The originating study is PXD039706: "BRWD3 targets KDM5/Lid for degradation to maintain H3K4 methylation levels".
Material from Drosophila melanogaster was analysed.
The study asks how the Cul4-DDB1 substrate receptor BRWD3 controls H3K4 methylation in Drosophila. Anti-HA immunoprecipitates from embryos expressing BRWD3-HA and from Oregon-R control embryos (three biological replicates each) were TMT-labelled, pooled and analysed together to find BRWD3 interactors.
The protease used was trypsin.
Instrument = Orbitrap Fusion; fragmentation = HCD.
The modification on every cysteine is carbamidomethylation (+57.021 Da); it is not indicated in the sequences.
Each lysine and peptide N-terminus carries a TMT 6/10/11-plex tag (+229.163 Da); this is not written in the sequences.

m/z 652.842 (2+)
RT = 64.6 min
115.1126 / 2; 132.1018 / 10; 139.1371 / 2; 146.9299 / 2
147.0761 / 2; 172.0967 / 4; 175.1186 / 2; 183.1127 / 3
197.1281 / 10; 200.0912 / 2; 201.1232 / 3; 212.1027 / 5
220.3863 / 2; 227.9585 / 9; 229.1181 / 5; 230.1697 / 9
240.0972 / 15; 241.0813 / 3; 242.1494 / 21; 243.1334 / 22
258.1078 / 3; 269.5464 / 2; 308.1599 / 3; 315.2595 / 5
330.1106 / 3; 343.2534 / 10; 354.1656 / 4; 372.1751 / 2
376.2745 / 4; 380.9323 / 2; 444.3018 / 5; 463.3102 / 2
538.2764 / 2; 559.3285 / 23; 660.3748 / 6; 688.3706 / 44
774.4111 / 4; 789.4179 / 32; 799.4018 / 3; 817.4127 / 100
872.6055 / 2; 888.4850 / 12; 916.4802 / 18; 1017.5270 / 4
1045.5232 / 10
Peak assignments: 132.1018 is y1 +L, 343.2534 is b1 +L, 444.3018 is b2 +T, 559.3285 is b3 +D, 688.3706 is b4 +E, 817.4127 is b5 +E, 916.4802 is b6 +V, 1045.5232 is b7 +E, 242.1494 is y2-H2O, 243.1334 is y2-NH3, 372.1751 is y3-NH3, 799.4018 is b5-H2O, 315.2595 is a1, 660.3748 is a4, 789.4179 is a5, 888.4850 is a6, 1017.5270 is a7, 201.1232 is EV-CO internal, 229.1181 is EV internal, 240.0972 is EQ-H2O internal, 258.1078 is EQ internal, 230.1697 is intact tag
Potential peptides: {"LTDEEVEQL": "confident"}
Mods: only the fixed ones | Monoisotopic mass: 1303.6710 Da | Explained intensity: 83% | Protein's organism: Drosophila melanogaster | Measured neutral mass: 1303.669 Da | Order taken from the database: none